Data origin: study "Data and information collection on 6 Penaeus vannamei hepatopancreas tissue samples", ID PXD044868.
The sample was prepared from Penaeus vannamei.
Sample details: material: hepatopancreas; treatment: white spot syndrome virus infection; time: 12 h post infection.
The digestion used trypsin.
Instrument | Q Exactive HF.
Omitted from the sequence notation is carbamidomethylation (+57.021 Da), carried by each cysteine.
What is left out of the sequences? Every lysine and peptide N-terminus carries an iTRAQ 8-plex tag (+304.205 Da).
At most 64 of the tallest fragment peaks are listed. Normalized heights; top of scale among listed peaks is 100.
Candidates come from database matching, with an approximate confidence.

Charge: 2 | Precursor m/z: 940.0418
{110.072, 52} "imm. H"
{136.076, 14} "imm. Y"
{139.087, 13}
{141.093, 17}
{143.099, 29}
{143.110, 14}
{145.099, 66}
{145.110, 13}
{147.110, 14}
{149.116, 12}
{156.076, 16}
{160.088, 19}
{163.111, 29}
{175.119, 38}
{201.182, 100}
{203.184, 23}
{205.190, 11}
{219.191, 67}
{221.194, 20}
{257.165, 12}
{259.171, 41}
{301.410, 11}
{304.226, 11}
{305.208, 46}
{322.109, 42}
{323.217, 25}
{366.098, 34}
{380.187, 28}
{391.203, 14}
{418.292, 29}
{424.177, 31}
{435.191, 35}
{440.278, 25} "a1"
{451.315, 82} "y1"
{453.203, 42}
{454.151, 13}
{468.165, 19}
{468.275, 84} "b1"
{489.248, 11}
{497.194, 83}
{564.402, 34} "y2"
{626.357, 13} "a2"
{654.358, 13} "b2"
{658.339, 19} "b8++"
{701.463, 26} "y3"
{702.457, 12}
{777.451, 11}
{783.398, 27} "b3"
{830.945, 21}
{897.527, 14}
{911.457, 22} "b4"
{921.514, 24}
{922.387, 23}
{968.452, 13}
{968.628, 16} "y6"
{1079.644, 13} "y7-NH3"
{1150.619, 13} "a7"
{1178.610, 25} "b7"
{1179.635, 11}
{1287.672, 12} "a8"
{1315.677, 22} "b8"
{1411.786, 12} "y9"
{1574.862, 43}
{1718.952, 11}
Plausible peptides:
- YWEQGPLHIK | 99%
Theoretical neutral mass: 1878.0613 Da
Cleavages seen: 7 of 9
Protein's organism: Penaeus vannamei
Precursor neutral mass: 1878.069 Da
Order not shown by the fragments: G5-L7